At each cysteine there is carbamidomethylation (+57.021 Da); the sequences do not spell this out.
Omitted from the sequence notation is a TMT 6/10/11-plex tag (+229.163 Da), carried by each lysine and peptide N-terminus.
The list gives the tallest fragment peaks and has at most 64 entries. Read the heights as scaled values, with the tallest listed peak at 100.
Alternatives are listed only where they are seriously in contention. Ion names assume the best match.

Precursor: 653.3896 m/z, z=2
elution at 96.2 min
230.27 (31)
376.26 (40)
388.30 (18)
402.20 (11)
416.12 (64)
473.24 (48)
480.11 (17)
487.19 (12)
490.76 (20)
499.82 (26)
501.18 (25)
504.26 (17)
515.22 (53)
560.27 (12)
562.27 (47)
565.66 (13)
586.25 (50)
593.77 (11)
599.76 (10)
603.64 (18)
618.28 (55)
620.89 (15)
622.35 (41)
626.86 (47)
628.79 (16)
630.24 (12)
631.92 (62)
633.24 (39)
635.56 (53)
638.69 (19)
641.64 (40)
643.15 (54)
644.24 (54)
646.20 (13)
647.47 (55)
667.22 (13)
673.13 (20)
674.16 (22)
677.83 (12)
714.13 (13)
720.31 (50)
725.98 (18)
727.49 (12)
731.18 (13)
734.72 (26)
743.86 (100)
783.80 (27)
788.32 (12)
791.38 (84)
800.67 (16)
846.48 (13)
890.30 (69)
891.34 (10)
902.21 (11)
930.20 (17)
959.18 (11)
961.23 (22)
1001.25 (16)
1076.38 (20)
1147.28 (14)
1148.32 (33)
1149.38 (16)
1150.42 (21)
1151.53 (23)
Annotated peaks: [(376.26, "y1"), (416.12, "b1"), (487.19, "a2"), (515.22, "b2"), (562.27, "y2"), (586.25, "b3"), (633.24, "y3"), (644.24, "precursor-18(2+)"), (720.31, "y4"), (791.38, "y5"), (890.30, "y6"), (891.34, "y6 M+1")]
Ranked matches:
* WVASAWK	99%
Modifications: only the fixed ones | Calculated monoisotopic mass: 1304.7647 Da | Precursor error: -0.0 ppm | Intensity explained: 31% | Backbone bonds with an ion: 6 of 6 | Source protein: Thrombospondin type-1 domain-containing protein 7A (Thsd7a, Q69ZU6) | Organism: Mus musculus | Neutral mass: 1304.765 Da

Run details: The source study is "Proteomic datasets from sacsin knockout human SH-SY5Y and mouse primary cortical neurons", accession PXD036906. The analysed material came from Mus musculus. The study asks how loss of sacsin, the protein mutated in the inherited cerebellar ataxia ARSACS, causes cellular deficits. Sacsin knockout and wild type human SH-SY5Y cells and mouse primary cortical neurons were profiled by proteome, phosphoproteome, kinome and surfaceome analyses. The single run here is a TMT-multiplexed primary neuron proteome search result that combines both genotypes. The protein sample was treated with trypsin for digestion. Method used for fragmentation: CID. Fragment m/z values are accurate only to about 0.5.